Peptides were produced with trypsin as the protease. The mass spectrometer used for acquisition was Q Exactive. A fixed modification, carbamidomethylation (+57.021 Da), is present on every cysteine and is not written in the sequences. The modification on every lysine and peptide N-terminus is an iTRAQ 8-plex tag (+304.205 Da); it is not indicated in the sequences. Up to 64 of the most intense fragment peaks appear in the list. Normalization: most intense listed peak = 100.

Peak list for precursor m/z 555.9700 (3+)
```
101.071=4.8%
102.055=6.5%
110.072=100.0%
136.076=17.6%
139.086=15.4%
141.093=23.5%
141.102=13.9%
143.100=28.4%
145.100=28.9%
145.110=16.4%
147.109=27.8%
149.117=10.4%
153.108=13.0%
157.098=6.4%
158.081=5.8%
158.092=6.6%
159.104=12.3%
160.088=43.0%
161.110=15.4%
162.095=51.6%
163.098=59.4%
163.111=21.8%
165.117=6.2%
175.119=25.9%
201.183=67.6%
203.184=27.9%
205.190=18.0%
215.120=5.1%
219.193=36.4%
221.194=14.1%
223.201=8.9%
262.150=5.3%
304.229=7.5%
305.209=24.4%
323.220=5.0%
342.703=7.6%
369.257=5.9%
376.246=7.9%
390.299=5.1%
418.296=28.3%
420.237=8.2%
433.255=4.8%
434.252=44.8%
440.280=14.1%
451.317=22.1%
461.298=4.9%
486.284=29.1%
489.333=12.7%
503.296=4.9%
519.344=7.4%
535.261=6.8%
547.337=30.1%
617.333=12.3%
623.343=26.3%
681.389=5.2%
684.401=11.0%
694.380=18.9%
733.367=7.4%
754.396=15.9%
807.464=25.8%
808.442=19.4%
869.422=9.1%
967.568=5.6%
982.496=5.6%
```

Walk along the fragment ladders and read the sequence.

The precursor ion (m/z 555.9700, charge 3+) has a neutral mass of 1664.888 Da.

y ladder from the C-terminus, baseline water + proton = 19.018:
y1 175.119: +156.101 = R
y2 262.150: +87.031 = S
y4 503.296: +241.146 = a gap consistent with L/I + Q
y5 617.333: +114.037 = N
y6 754.396: +137.063 = H
y7 869.422: +115.026 = D
y8 982.496: +113.074 = L/I
Between the last y ion and the whole peptide (MH+): 683.40 = residues left unassigned

Reading the b ions from the N-terminus, with a proton (1.007) as the start:
b1 434.252: +433.245 = E with the terminal +304.21
b2 547.337: +113.085 = L/I
b3 684.401: +137.064 = H

These singly charged ions give only part of the sequence: ELHLDHN<gap 241.146>SR. L = Leu or Ile.

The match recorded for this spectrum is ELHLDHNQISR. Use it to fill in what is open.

241.146 = QI (calculated 241.143)
Whole peptide: calculated 1664.890 Da, measured 1664.888.

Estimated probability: 99%
Peak annotations:
110.072,imm(H)
434.252,b1
547.337,b2
175.119,y1
694.380,b9-NH3^2
754.396,y6
617.333,y5
684.401,b3
869.422,y7
342.703,b3^2
519.344,a2
158.092,y1-NH3
102.055,imm(E)
982.496,y8
262.150,y2
503.296,y4
101.071,imm(Q)